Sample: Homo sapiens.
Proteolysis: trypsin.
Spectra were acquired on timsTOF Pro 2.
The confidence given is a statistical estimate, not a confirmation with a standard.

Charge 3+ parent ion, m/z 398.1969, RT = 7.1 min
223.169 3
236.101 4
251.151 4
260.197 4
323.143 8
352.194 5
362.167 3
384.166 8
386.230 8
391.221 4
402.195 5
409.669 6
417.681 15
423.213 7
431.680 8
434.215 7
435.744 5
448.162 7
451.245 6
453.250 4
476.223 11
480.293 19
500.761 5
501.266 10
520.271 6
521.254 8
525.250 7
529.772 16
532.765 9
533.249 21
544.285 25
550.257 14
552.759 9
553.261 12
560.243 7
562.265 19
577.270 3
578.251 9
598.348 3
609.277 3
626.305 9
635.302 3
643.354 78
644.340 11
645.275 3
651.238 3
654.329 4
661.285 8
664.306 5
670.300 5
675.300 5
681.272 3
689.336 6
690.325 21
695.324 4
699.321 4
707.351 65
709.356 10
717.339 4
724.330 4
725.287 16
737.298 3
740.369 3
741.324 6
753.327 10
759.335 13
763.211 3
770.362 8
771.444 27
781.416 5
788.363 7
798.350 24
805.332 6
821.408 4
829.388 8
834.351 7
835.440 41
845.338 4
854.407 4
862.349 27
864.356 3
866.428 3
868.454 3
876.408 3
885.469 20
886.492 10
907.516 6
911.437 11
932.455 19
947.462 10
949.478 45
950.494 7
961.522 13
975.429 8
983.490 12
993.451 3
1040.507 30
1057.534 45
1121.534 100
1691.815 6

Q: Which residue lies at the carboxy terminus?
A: K (lysine).

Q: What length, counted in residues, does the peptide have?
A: 10 amino acid residues.

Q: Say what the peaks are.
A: y2 +LK = 260.197, y4 +M(ox)H = 544.285, y5 +Y = 707.351, y6 +K = 835.440, y7 +N = 949.478, y8++ +D = 532.765, y9 +G = 1121.534, y4-CH4SO = 480.293, y5-CH4SO = 643.354, y5-NH3 = 690.325, y6-CH4SO = 771.444, y7-NH3 = 932.455, y8-CH4SO++ = 500.761, y9-CH4SO = 1057.534, y9-NH3++ = 552.759, internal-YM(ox)H = 448.162, y9-NH3++ isotope = 553.261

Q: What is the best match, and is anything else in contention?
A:
  AGDNKYM(ox)HLK: 99%

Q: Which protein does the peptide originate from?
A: Cystatin-A (CSTA, P01040), residues 59 to 68.

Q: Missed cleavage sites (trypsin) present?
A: The sequence shows 1: after K5.